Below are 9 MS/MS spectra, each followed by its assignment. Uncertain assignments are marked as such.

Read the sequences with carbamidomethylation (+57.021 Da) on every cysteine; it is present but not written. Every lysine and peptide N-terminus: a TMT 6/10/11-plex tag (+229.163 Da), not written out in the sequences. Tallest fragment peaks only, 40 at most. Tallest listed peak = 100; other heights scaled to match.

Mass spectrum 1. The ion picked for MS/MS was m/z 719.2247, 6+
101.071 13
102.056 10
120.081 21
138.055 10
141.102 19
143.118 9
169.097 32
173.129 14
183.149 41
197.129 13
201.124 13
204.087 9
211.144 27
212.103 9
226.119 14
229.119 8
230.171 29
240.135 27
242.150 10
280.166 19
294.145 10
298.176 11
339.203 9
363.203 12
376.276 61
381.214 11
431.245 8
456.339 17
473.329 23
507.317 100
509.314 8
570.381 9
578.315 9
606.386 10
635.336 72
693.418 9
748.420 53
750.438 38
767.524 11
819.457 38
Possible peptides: no peptide assigned
Measured neutral mass: 4309.305 Da

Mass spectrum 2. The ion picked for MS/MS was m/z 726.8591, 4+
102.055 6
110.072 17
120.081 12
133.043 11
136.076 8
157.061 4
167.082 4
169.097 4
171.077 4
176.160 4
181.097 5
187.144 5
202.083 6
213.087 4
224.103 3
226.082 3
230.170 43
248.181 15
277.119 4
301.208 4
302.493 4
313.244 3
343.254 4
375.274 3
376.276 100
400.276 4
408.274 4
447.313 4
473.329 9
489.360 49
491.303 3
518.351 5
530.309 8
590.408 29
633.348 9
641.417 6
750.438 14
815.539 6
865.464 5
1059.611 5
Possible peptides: not identified
Measured neutral mass: 2903.407 Da

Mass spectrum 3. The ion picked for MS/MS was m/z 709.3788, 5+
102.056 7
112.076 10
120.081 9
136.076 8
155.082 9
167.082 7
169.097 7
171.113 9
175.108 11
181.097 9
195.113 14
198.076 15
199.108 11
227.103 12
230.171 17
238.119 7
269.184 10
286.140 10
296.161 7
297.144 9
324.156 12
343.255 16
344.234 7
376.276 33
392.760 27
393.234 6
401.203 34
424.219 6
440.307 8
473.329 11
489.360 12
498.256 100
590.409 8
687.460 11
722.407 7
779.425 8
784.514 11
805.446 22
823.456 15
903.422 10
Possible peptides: no confident match
Measured neutral mass: 3541.858 Da

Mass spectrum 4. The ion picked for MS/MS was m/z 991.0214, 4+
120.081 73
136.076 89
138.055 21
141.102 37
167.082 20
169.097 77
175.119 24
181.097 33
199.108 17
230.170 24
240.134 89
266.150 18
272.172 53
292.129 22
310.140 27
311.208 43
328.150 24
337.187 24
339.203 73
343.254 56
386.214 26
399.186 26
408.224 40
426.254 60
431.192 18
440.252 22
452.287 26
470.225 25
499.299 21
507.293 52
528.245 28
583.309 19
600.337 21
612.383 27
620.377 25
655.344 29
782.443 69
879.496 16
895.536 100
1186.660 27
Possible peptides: no reliable match
Measured neutral mass: 3960.056 Da

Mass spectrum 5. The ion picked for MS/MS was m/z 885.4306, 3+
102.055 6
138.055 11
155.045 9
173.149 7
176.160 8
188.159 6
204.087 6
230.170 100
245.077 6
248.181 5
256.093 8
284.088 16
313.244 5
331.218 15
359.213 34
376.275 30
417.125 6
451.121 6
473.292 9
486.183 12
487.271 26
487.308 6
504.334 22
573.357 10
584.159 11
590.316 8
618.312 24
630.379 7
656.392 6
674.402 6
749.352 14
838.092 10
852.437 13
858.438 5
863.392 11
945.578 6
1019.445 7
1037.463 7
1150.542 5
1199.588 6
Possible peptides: no confident match
Measured neutral mass: 2653.270 Da

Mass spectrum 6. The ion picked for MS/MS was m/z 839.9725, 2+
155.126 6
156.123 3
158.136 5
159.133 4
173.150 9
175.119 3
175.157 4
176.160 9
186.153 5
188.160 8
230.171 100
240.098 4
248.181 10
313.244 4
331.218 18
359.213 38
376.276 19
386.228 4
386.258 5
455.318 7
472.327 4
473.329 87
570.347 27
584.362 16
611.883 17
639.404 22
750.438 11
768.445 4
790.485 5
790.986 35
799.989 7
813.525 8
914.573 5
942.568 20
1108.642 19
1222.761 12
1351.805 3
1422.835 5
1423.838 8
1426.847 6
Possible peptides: not identified
Measured neutral mass: 1677.930 Da

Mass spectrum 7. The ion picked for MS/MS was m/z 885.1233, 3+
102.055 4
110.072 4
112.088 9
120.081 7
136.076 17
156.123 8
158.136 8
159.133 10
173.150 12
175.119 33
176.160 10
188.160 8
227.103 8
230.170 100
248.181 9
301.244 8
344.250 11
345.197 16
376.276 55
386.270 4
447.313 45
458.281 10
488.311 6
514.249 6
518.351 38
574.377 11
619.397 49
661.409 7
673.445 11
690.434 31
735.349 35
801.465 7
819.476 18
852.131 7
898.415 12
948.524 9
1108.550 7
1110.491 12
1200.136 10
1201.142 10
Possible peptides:
- RKYS(ph)ASSGGLCEEATAAK (0.75)
- RKYSASS(ph)GGLCEEATAAK (0.10)
- RKYSAS(ph)SGGLCEEATAAK (0.10)
These differ only in where the modification sits.
Measured neutral mass: 2652.348 Da
Matched peaks, assuming the first: 376.276 [y1 +K], 447.313 [y2 +A], 518.351 [y3 +A], 619.397 [y4 +T], 690.434 [y5 +A], 819.476 [y6 +E], 948.524 [y7 +E], 1108.550 [y8 +C], 386.270 [b1 +R], 801.465 [y6-H2O], 488.311 [b4-H3PO4(2+)], 102.055 [immonium E], 112.088 [immonium R-NH3], 136.076 [immonium Y], 230.170 [cleaved tag]

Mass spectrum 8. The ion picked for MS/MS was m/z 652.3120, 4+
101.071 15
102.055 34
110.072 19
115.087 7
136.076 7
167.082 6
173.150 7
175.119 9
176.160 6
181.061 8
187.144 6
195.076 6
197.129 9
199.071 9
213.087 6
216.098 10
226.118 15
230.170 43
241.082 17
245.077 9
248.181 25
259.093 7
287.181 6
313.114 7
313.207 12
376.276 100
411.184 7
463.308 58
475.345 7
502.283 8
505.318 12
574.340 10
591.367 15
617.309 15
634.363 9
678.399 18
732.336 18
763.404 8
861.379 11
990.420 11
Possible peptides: no reliable match
Measured neutral mass: 2605.219 Da

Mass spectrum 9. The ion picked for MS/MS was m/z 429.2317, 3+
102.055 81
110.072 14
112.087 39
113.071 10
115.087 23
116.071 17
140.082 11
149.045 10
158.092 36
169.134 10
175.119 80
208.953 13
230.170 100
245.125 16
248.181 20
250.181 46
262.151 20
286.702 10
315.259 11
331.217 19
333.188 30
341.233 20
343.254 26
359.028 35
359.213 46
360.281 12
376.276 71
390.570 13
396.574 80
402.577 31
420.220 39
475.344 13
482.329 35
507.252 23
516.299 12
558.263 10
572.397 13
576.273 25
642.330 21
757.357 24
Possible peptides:
- IRLS(ph)SSASR (0.99)
Mods: phosphorylation on S4
Mass error: -1.7 ppm
Share of listed intensity explained: 54%
Cleavages seen: 7 of 8
Measured neutral mass: 1284.673 Da
Matched peaks: 175.119 [y1 +R], 262.151 [y2 +S], 333.188 [y3 +A], 420.220 [y4 +S], 507.252 [y5 +S], 343.254 [b1 +I], 250.181 [b2(2+) +R], 158.092 [y1-NH3], 245.125 [y2-NH3], 576.273 [y6-H3PO4], 482.329 [b2-NH3], 341.233 [b4-H3PO4(2+)], 315.259 [a1], 396.574 [precursor-H3PO4(3+)], 112.087 [immonium R-NH3], 230.170 [cleaved tag]

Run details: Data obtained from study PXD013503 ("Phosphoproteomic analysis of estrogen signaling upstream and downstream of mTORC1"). This sample is of Homo sapiens origin. MS instrument: Q Exactive.